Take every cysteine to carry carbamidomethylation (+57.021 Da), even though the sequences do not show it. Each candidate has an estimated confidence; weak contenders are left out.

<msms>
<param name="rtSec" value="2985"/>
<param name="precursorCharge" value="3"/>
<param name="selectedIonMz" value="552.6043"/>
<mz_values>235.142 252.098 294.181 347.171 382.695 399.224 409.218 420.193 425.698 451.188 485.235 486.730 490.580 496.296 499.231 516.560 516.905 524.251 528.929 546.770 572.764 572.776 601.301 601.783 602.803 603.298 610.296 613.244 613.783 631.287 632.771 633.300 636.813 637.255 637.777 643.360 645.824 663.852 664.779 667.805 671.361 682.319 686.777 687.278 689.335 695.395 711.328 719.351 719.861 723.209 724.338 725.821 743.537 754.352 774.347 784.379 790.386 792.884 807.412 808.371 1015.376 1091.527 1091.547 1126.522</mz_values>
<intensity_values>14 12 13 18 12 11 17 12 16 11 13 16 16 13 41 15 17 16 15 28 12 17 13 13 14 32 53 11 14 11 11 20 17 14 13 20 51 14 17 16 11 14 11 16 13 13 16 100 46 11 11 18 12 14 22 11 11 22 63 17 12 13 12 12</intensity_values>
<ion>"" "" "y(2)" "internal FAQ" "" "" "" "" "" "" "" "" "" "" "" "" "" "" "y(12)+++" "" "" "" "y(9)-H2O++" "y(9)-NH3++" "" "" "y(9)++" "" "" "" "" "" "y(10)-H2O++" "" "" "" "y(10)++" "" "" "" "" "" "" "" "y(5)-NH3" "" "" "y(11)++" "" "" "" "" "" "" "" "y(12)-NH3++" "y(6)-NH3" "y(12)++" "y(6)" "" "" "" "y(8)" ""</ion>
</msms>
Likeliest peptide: AFFAQHFTHQFFK
Confidence: very strong
Formula: C83H106N20O17 | Mass error: -8.1 ppm | Explained intensity: 35% | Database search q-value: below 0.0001 | Precursor neutral mass: 1654.791 Da | Order not fixed by the main ion series: H6-F7, T8-F11, F12-K13

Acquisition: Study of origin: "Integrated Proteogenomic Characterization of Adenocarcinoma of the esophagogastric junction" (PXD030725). Organism of origin: Homo sapiens. The sample: material: esophagogastric junction tissue. Enzymatic digestion was performed using trypsin. The peptides were measured on autoflex.